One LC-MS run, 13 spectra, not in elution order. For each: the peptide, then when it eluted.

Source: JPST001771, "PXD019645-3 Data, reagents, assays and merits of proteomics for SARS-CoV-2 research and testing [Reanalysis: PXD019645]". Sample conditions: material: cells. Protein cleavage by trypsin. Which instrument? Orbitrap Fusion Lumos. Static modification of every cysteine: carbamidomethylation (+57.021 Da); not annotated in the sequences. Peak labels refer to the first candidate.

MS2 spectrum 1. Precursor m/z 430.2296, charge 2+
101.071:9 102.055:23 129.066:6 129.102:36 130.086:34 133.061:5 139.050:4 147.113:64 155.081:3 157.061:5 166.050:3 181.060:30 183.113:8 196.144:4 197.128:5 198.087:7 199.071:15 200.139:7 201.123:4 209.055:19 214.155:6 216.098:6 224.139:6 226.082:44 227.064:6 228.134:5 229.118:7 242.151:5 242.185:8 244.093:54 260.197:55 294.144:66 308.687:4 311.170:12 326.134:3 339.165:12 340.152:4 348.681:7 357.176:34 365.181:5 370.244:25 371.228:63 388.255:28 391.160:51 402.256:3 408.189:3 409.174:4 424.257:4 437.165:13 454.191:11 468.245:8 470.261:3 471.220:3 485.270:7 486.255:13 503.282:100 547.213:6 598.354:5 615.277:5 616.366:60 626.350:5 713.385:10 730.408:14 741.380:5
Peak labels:
101.071 → Imm-Q
102.055 → a(1)
129.102 → y(1)-H2O
130.086 → y(1)-NH3
147.113 → y(1)
200.139 → internal NL-CO
201.123 → internal LD-CO
214.155 → internal QL-CO
216.098 → a(2)
226.082 → b(2)-H2O
227.064 → b(2)-NH3
228.134 → internal NL
229.118 → internal LD
242.151 → internal QL
242.185 → y(2)-H2O
244.093 → b(2)
260.197 → y(2)
308.687 → y(5)^2+
339.165 → b(3)-H2O
340.152 → b(3)-NH3
357.176 → b(3)
370.244 → y(3)-H2O
371.228 → y(3)-NH3
388.255 → y(3)
454.191 → b(4)-H2O
470.261 → internal LDQL
471.220 → internal NLDQ
485.270 → y(4)-H2O
486.255 → y(4)-NH3
503.282 → y(4)
598.354 → y(5)-H2O
616.366 → y(5)
713.385 → y(6)-NH3
730.408 → y(6)
Candidate peptides:
- ENLDQLK (prob. 0.99)
RT: 5.6 min

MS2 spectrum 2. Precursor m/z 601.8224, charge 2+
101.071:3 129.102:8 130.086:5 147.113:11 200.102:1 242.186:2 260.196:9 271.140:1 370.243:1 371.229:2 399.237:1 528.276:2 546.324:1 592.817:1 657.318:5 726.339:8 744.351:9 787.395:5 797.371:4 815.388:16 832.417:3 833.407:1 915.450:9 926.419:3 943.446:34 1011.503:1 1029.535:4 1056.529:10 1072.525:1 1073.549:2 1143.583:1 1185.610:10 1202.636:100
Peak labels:
101.071 → Imm-Q
129.102 → y(1)-H2O
130.086 → y(1)-NH3
147.113 → y(1)
200.102 → internal AQ
242.186 → y(2)-H2O
260.196 → y(2)
370.243 → y(3)-H2O
371.229 → y(3)-NH3
399.237 → b(3)
528.276 → b(4)
546.324 → y(5)
592.817 → prec-H2O^2+
657.318 → b(5)
726.339 → b(6)-H2O
744.351 → b(6)
787.395 → a(7)
797.371 → b(7)-H2O
815.388 → b(7)
915.450 → a(8)
926.419 → b(8)-NH3
943.446 → b(8)
1056.529 → b(9)
1202.636 → prec
Candidate peptides:
- RLEEESAQLK (prob. 0.99)
RT: 3.9 min

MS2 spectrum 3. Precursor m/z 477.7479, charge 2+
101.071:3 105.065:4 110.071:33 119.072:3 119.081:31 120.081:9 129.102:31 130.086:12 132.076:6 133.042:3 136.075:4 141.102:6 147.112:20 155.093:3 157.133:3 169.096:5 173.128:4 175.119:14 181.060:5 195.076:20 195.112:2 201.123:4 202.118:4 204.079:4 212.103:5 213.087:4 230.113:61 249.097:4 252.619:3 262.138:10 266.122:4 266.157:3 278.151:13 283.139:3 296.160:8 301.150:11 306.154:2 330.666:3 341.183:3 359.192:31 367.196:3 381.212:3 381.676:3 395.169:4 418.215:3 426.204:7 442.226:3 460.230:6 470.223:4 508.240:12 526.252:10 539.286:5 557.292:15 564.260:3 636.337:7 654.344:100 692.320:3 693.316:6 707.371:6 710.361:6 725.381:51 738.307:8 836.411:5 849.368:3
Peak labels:
101.071 → Imm-Q
129.102 → y(1)-H2O
130.086 → y(1)-NH3
141.102 → internal AP-CO
147.112 → y(1)
169.096 → internal AP
195.112 → internal PP
202.118 → a(2)
212.103 → b(2)-H2O
213.087 → b(2)-NH3
230.113 → b(2)
262.138 → y(2)
278.151 → internal PPT-H2O
283.139 → b(3)-H2O
296.160 → internal PPT
301.150 → b(3)
341.183 → y(3)-H2O
359.192 → y(3)
367.196 → internal APPT
418.215 → y(8)-H2O^2+
442.226 → y(4)-H2O
508.240 → internal PPTPD
539.286 → y(5)-H2O
557.292 → y(5)
636.337 → y(6)-H2O
654.344 → y(6)
707.371 → y(7)-H2O
725.381 → y(7)
836.411 → y(8)-NH3
Candidate peptides:
- TQAPPTPDK (prob. 0.99)
RT: 3.3 min

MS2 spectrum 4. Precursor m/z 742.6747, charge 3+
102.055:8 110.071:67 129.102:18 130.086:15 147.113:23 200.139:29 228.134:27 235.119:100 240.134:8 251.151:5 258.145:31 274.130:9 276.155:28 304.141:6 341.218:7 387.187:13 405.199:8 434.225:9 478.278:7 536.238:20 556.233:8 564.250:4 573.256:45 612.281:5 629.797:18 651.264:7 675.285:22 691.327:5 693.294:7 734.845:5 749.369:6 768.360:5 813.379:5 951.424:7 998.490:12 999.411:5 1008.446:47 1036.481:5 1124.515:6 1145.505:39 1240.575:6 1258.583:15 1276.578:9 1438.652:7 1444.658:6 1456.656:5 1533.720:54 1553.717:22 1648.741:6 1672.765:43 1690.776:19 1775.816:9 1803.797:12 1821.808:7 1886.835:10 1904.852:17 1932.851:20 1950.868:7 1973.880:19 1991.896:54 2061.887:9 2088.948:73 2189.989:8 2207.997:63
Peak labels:
102.055 → Imm-E
110.071 → Imm-H
129.102 → y(1)-H2O
130.086 → y(1)-NH3
147.113 → y(1)
235.119 → b(2)
258.145 → y(2)-H2O
276.155 → y(2)
304.141 → b(3)-H2O
387.187 → y(3)-H2O
405.199 → y(3)
536.238 → y(4)
556.233 → internal PSQQD
651.264 → y(5)
675.285 → b(6)-H2O
693.294 → b(6)
1276.578 → y(11)
1444.658 → b(13)-H2O
1533.720 → y(13)
1648.741 → y(14)
1672.765 → b(15)-H2O
1690.776 → b(15)
1803.797 → b(16)-H2O
1821.808 → b(16)
1904.852 → y(16)
1932.851 → b(17)-H2O
1950.868 → b(17)
1973.880 → y(17)-H2O
1991.896 → y(17)
2061.887 → b(18)-H2O
2088.948 → y(18)
Candidate peptides:
- HPSQQDTRPAEQSLDMEEK (prob. 0.99)
RT: 4.7 min

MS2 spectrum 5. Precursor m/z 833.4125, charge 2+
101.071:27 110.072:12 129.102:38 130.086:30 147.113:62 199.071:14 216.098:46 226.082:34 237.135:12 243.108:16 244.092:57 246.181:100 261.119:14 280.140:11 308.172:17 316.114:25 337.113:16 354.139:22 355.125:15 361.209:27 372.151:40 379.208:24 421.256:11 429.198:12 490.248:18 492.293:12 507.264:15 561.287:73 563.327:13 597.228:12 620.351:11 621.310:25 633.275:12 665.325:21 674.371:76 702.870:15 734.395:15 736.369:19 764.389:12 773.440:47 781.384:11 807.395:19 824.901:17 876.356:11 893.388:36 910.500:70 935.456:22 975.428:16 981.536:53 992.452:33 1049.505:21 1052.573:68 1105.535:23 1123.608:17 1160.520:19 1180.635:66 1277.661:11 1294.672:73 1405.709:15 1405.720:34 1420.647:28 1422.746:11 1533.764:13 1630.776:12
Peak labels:
101.071 → Imm-Q
110.072 → Imm-H
129.102 → y(1)-H2O
130.086 → y(1)-NH3
147.113 → y(1)
216.098 → a(2)
226.082 → b(2)-H2O
237.135 → internal HV
243.108 → internal QN
244.092 → b(2)
246.181 → y(2)
280.140 → internal AAH
308.172 → internal AHV
316.114 → internal AED
354.139 → b(3)-H2O
355.125 → b(3)-NH3
361.209 → y(3)
372.151 → b(3)
379.208 → internal AAHV
421.256 → internal AHVI
429.198 → internal IAED
490.248 → y(4)
561.287 → y(5)
597.228 → b(6)-NH3
674.371 → y(6)
702.870 → y(14)-H2O^2+
773.440 → y(7)
824.901 → prec-NH3^2+
876.356 → b(9)-NH3
893.388 → b(9)
910.500 → y(8)
975.428 → b(10)-NH3
981.536 → y(9)
992.452 → b(10)
1052.573 → y(10)
1105.535 → b(11)
1123.608 → y(11)
1180.635 → y(12)
1294.672 → y(13)
1405.709 → y(14)-NH3
1420.647 → b(14)
1533.764 → y(15)-H2O
Candidate peptides:
- NEQNGAAAHVIAEDVK (prob. 0.99)
RT: 5.9 min

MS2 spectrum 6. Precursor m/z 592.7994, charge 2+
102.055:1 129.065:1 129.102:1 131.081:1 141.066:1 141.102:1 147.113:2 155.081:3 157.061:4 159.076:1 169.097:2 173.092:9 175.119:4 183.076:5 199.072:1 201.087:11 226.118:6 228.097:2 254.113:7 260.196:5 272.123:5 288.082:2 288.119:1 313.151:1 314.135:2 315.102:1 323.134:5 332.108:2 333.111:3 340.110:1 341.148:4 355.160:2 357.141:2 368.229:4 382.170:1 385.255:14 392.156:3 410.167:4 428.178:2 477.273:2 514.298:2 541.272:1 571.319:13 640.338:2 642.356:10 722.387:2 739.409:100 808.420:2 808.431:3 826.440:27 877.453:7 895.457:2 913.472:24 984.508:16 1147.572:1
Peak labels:
102.055 → a(1)
129.065 → internal AG
131.081 → internal AS-CO
141.066 → internal AS-H2O
141.102 → internal PA-CO
159.076 → internal AS
169.097 → internal PA
173.092 → a(2)
175.119 → y(1)
183.076 → b(2)-H2O
201.087 → b(2)
226.118 → internal PAG
254.113 → b(3)-H2O
272.123 → b(3)
313.151 → internal SPAG
341.148 → b(4)-H2O
355.160 → internal PAGE
368.229 → y(3)-NH3
385.255 → y(3)
428.178 → b(5)-H2O
514.298 → y(4)
571.319 → y(5)
642.356 → y(6)
722.387 → y(7)-NH3
739.409 → y(7)
808.431 → y(8)-H2O
826.440 → y(8)
895.457 → y(9)-H2O
913.472 → y(9)
984.508 → y(10)
Candidate peptides:
- EAASSPAGEPLR (prob. 0.99)
RT: 5.1 min

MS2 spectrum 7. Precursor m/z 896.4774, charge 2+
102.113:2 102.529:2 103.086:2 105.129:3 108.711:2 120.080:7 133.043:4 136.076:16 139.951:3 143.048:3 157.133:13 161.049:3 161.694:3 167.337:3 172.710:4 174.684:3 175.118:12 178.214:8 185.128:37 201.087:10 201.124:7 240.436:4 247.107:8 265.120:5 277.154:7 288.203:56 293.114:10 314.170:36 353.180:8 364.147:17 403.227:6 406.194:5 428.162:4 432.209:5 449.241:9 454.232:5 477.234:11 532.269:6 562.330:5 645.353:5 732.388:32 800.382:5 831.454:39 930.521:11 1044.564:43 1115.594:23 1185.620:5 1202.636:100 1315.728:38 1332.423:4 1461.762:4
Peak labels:
136.076 → Imm-Y
157.133 → a(2)
175.118 → y(1)
185.128 → b(2)
201.087 → internal AE
201.124 → internal LS
277.154 → internal YL
288.203 → y(2)
293.114 → internal EY
314.170 → b(3)
364.147 → internal AEY
403.227 → y(3)
406.194 → internal EYL
449.241 → a(4)
477.234 → b(4)
532.269 → y(4)
645.353 → y(5)
732.388 → y(6)
831.454 → y(7)
930.521 → y(8)
1044.564 → y(9)
1115.594 → y(10)
1185.620 → y(11)-NH3
1202.636 → y(11)
1315.728 → y(12)
1461.762 → y(13)-NH3
Candidate peptides:
- IAEYLSANVVSLEDLR (prob. 0.99)
RT: 14.4 min

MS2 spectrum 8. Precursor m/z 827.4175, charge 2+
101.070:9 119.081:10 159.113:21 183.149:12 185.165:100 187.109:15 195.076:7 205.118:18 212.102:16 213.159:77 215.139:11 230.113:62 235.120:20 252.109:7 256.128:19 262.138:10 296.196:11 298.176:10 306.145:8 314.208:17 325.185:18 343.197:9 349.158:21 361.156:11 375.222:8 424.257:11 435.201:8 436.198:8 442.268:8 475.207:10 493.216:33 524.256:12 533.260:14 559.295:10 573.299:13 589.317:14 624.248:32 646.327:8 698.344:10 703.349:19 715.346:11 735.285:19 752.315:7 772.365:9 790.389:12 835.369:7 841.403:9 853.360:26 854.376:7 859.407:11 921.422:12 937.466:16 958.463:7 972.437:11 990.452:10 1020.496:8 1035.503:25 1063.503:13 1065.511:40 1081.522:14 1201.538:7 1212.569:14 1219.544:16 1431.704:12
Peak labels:
101.070 → Imm-Q
185.165 → a(2)
187.109 → y(2)-H2O
205.118 → y(2)
212.102 → internal NP
213.159 → b(2)
215.139 → internal LT
230.113 → internal TQ
235.120 → internal PH
252.109 → internal HN
296.196 → b(3)-H2O
298.176 → internal PIS
314.208 → b(3)
325.185 → internal NPI
343.197 → internal LTQ
349.158 → internal PHN
361.156 → internal TQM
424.257 → b(4)-H2O
442.268 → b(4)
524.256 → b(10)-H2O^2+
533.260 → b(10)^2+
559.295 → internal PHNPI
573.299 → b(5)
589.317 → y(6)
646.327 → internal PHNPIS
703.349 → y(7)
937.466 → y(9)
1063.503 → y(11)-H2O
1065.511 → b(10)
1081.522 → y(11)
1212.569 → y(12)
1431.704 → b(14)-H2O
Candidate peptides:
- VLTQMGSPHNPISSVS (prob. 0.99)
RT: 9.5 min

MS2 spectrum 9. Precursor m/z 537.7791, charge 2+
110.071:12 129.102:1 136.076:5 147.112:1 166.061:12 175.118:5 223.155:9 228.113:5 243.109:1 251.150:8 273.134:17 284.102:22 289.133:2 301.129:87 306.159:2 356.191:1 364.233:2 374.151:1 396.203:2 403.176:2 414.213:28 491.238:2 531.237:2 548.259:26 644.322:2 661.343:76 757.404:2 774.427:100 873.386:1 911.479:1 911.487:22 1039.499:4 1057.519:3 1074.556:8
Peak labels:
110.071 → Imm-H
136.076 → Imm-Y
175.118 → y(1)
223.155 → internal HI-CO
243.109 → internal GAN
251.150 → internal HI
273.134 → a(2)
289.133 → y(2)-NH3
301.129 → b(2)
306.159 → y(2)
356.191 → internal IGAN
364.233 → internal HII
374.151 → internal GANM
396.203 → b(3)-H2O
403.176 → y(3)-NH3
414.213 → b(3)
491.238 → y(4)
531.237 → y(5)-NH3
548.259 → y(5)
644.322 → y(6)-NH3
661.343 → y(6)
757.404 → y(7)-NH3
774.427 → y(7)
911.487 → y(8)
1074.556 → prec
Candidate peptides:
- YHIIGANMR (prob. 0.99)
RT: 6.0 min

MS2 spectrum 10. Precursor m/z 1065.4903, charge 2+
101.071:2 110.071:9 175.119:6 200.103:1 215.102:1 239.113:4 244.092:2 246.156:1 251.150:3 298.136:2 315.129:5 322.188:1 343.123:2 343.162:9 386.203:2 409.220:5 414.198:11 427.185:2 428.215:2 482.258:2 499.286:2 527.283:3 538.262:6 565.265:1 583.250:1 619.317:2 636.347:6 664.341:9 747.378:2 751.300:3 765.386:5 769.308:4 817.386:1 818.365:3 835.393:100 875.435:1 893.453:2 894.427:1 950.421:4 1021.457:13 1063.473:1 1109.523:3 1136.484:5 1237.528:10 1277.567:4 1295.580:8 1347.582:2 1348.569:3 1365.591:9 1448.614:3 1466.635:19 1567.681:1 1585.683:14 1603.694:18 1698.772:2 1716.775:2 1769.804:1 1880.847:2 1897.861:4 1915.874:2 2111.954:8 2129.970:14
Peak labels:
101.071 → Imm-Q
110.071 → Imm-H
175.119 → y(1)
200.103 → internal QA
215.102 → b(2)
239.113 → internal HT
244.092 → internal DQ
246.156 → y(2)
251.150 → internal LH
315.129 → internal DQA
322.188 → internal ALH
343.162 → b(3)
386.203 → a(4)
409.220 → y(3)
414.198 → b(4)
427.185 → internal PAEE
428.215 → internal DQAL
499.286 → a(5)
527.283 → b(5)
538.262 → y(4)
636.347 → a(6)
664.341 → b(6)
747.378 → b(7)-H2O
765.386 → b(7)
817.386 → y(7)-H2O
818.365 → y(7)-NH3
835.393 → y(7)
875.435 → b(8)-H2O
893.453 → b(8)
950.421 → y(8)
1021.457 → y(9)
1109.523 → b(10)
1136.484 → y(10)
1237.528 → y(11)
1277.567 → b(12)-H2O
1295.580 → b(12)
1347.582 → y(12)-H2O
1348.569 → y(12)-NH3
1365.591 → y(12)
1448.614 → y(13)-H2O
1466.635 → y(13)
1585.683 → y(14)-H2O
1603.694 → y(14)
1698.772 → y(15)-H2O
1716.775 → y(15)
1769.804 → y(16)-H2O
1897.861 → y(17)-H2O
1915.874 → y(17)
2129.970 → prec
Candidate peptides:
- VDQALHTQTDADPAEEYAR (prob. 0.99)
RT: 7.0 min

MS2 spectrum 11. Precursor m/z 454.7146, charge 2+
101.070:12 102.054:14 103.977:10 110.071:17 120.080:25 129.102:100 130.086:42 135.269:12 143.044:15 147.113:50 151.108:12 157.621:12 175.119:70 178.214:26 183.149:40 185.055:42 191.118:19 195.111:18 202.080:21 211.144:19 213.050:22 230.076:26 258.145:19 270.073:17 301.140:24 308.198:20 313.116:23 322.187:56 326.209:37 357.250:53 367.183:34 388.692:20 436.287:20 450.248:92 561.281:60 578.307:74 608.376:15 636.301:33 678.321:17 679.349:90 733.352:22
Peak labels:
101.070 → Imm-Q
120.080 → Imm-F
175.119 → y(1)
202.080 → a(2)
213.050 → b(2)-NH3
230.076 → b(2)
313.116 → b(3)-H2O
322.187 → y(2)
388.692 → y(6)-NH3^2+
450.248 → y(3)
561.281 → y(4)-NH3
578.307 → y(4)
679.349 → y(5)
Candidate peptides:
- DNTQQFR (prob. 0.98)
RT: 3.7 min

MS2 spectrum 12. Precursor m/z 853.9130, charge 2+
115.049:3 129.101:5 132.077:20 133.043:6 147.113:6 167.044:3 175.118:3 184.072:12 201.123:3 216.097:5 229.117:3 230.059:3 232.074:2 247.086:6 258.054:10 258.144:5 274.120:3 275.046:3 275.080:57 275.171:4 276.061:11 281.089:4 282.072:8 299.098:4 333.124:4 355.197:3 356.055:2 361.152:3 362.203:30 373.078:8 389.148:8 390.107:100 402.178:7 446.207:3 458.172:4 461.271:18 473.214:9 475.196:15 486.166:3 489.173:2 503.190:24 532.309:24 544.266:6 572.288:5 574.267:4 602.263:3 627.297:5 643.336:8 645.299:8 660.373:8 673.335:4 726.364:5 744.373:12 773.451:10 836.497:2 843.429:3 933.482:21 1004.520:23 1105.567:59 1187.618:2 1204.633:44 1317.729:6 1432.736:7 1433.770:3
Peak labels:
129.101 → y(1)-H2O
133.043 → Imm-C(cam)
147.113 → y(1)
201.123 → internal VT
216.097 → internal SQ
229.117 → internal DI
232.074 → internal AC
247.086 → a(2)
258.054 → b(2)-NH3
258.144 → y(2)-NH3
274.120 → internal CL
275.080 → b(2)
275.171 → y(2)
333.124 → internal TAC
362.203 → y(3)
373.078 → b(3)-NH3
389.148 → internal CDI
390.107 → b(3)
402.178 → internal CLQ
446.207 → internal TACL
461.271 → y(4)
473.214 → internal ACLQ
475.196 → a(4)
486.166 → b(4)-NH3
503.190 → b(4)
532.309 → y(5)
574.267 → a(5)
602.263 → b(5)
643.336 → y(6)-NH3
660.373 → y(6)
773.451 → y(7)
933.482 → y(8)
1004.520 → y(9)
1105.567 → y(10)
1187.618 → y(11)-NH3
1204.633 → y(11)
1317.729 → y(12)
1432.736 → y(13)
Candidate peptides:
- NCDIVTACLQAVSQK (prob. 0.99)
RT: 11.1 min

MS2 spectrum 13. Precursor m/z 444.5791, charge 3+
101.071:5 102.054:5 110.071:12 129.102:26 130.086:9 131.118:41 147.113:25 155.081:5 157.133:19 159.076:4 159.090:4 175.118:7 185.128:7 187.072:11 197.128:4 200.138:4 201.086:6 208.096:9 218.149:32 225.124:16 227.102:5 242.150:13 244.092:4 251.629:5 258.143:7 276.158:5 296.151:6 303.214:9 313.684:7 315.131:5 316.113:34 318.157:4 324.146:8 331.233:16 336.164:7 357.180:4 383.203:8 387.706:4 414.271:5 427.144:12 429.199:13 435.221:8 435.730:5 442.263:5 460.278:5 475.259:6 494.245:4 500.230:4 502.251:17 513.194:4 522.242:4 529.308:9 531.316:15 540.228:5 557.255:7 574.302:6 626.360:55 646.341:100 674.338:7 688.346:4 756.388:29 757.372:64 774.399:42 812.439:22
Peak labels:
102.054 → Imm-E
110.071 → Imm-H
157.133 → a(2)
159.090 → Imm-W
175.118 → y(1)
185.128 → b(2)
303.214 → y(2)
313.684 → y(5)^2+
383.203 → y(9)^3+
529.308 → y(4)
574.302 → y(9)^2+
626.360 → y(5)
812.439 → y(6)
Candidate peptides:
- LAPTHWPPEKR (prob. 0.99)
RT: 4.6 min